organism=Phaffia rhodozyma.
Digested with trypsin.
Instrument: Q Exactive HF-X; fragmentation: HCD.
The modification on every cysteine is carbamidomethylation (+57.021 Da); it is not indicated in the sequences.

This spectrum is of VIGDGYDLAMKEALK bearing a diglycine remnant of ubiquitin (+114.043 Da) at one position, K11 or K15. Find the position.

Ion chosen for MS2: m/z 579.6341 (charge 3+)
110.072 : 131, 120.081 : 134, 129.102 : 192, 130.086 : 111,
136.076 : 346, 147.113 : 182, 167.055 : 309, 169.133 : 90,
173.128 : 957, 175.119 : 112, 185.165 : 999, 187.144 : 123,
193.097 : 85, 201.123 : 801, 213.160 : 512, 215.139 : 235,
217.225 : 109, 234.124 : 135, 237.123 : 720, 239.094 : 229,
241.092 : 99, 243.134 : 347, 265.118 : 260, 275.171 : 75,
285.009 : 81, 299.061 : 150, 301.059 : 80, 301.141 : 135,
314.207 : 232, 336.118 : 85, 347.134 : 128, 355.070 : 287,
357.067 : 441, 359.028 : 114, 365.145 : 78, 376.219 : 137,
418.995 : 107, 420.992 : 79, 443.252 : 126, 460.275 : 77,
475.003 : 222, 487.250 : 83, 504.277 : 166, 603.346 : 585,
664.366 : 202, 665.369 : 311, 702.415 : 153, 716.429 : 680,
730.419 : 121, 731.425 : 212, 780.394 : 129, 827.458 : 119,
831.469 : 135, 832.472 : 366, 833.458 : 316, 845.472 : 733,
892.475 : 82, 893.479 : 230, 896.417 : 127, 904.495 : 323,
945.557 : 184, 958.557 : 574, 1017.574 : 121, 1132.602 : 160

VIGDGYDLAMK[GG]EALK, modified at K11. Judged by y1 at 147.113 and y4 at 460.275, the fit is to K11 and not to K15.

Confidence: 99%
Ions assigned: 185.165 -> a2, 213.160 -> b2, 136.076 -> immonium Y, 904.495 -> y7, 833.458 -> y6, 314.207 -> y3-NH3, 129.102 -> y1-H2O, 147.113 -> y1, 1132.602 -> y9, 702.415 -> y5, 443.252 -> y4-NH3, 1017.574 -> y8, 130.086 -> y1-NH3, 336.118 -> internal DGY, 460.275 -> y4
Probably mixed in: SLLEIVQTGAK, charge 2, m/z 579.84; its peaks: 201.123 -> b2, 275.171 -> y3, 376.219 -> y4, 504.277 -> y5, 603.346 -> y6, 716.429 -> y7, 845.472 -> y8, 958.557 -> y9